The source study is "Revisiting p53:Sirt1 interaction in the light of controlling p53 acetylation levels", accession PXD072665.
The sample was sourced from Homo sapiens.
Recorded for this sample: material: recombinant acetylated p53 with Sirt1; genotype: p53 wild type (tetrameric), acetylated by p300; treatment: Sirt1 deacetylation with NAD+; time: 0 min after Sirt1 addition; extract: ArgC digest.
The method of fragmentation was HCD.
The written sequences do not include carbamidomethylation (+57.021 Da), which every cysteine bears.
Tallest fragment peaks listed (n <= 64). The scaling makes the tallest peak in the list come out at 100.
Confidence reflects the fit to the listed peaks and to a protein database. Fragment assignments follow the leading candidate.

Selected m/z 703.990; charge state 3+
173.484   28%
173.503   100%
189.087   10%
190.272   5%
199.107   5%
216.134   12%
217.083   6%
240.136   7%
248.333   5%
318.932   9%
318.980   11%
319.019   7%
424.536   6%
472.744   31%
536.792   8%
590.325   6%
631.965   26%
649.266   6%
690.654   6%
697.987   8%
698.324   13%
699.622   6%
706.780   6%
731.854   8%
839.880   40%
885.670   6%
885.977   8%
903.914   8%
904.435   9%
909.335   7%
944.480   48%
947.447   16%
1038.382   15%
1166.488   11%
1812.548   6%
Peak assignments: 189.09 (a2) | 216.13 (internal SK) | 217.08 (b2) | 472.74 (y8(2+)) | 536.79 (y9(2+)) | 590.33 (y5) | 631.97 (y16(3+)) | 649.27 (b6) | 697.99 (prec-H2O(3+)) | 698.32 (prec-NH3(3+)) | 839.88 (y14(2+)) | 903.91 (y15(2+)) | 909.34 (b8) | 944.48 (y8) | 947.45 (y16(2+)) | 1038.38 (b9) | 1166.49 (b10)
Candidate sequences:
#1 SESKGCMEEKPQEVQTSR [90%]
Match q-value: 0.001
Neutral mass: 2108.948 Da